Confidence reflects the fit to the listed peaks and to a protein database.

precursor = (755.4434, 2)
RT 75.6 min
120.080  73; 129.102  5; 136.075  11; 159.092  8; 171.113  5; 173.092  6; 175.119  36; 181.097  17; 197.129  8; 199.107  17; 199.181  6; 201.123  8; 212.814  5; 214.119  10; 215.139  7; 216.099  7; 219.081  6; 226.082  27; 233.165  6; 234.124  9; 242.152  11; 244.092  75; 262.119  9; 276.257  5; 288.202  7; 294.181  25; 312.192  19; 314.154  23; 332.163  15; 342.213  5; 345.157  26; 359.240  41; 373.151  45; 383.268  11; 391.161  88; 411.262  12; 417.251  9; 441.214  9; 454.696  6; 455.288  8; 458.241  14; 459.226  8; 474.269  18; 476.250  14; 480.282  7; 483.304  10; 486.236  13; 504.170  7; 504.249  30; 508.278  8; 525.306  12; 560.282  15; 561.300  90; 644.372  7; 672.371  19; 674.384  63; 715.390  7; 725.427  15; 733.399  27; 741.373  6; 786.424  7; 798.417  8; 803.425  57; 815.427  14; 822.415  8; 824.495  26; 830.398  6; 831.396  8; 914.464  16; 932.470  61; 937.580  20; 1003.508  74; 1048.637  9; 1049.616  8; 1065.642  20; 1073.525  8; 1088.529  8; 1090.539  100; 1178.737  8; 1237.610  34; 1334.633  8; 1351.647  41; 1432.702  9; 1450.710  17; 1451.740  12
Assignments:
219.081,b2
314.154,b3-H2O
332.163,b3
483.304,y4
725.427,y6
824.495,y7
937.580,y8
1065.642,y9
1178.737,y10
Top hit: MSLLQLVEILQSK[+8.0142], highly likely
PTMs: a heavy SILAC label on K13
Error: -0.3 ppm
Bond coverage: 7 of 12
Organism: Homo sapiens
Observed mass: 1508.872 Da

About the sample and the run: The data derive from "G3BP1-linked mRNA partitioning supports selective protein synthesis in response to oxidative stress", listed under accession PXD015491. The sample originates from Homo sapiens. Experimental condition: strain: PC-3; material: cells; extract: streptavidin pull-down of APEX-biotinylated proteins; silac mix: light empty-vector APEX control and heavy APEX-G3BP1. Digestion of the proteins employed trypsin. Run on Orbitrap Fusion Lumos, fragmented with HCD.